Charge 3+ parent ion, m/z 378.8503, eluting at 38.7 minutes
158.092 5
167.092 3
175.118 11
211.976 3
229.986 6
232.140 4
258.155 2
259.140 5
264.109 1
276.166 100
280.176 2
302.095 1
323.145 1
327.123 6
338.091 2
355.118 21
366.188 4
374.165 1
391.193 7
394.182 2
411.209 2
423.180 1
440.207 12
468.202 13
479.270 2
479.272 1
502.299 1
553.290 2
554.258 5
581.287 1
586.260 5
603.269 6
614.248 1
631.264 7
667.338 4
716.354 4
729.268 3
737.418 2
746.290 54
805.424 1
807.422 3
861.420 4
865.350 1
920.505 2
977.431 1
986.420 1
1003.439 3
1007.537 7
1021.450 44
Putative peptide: LC[+57.0215]H[+57.0215]IYDTR
P(correct): 0.85
PTMs: carbamidomethylation on C2 and carbamidomethylation on H3
Elemental formula: C48H75N15O15S
Calculated mass: 1133.5288 Da
Precursor mass error: +0.3 ppm
Precursor neutral mass: 1133.529 Da
Order not fixed by the main ion series: none
Fragment assignments: y1 175.12 | y2 276.17 | y3 391.19 | y4 554.26 | y5 667.34 | y6 861.42 | y7 1021.45 | b3 468.20 | b4 581.29 | y1-NH3 158.09 | y2-H2O 258.16 | y2-NH3 259.14 | y3-NH3 374.17 | y7-H2O 1003.44 | a3 440.21 | a4 553.29 | int C[+57.0215]H[+57.0215]-CO 327.12 | int C[+57.0215]H[+57.0215] 355.12 | int H[+57.0215]IYD 586.26 | int C[+57.0215]H[+57.0215]IY 631.26

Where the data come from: Source species: Arabidopsis thaliana. Proteins were proteolysed with trypsin. Fragmented by HCD.